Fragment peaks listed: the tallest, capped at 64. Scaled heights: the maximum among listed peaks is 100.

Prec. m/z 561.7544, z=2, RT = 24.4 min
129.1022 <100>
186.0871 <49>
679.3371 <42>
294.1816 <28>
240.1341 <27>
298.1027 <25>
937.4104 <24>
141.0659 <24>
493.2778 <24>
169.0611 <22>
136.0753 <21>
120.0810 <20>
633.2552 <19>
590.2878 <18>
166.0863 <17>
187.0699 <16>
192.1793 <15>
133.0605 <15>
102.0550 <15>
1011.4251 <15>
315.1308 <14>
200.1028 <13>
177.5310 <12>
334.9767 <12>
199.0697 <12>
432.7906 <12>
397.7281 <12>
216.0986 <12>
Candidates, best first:
* ANEEGEAQKF (99%)
PTMs: none
Elemental formula: C47H71N13O19
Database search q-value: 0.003
Source protein: Antigen peptide transporter 1 (TAP1, Q03518)
Location: 381-390
Residues the ladder does not order: A1-N2, G5-E6, A7-Q8
Ion assignments:
  102.0550 imm(E)
  120.0810 imm(F)
  166.0863 y1
  169.0611 b2-NH3
  186.0871 b2
  187.0699 int EG
  200.1028 int AQ
  294.1816 y2
  298.1027 b3-NH3
  315.1308 b3
  493.2778 y4
  679.3371 y6

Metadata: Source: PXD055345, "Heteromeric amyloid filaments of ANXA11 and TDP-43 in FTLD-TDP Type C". The sample was prepared from Homo sapiens. Sample details: material: prefrontal cortex, sarkosyl-insoluble filament extract; clinical group: FTLD-TDP type C; extract: sarkosyl-insoluble, chymotrypsin digest; fraction: 5. Peptides were generated by digestion with chymotrypsin. Spectra from Q Exactive Plus, fragmentation method HCD.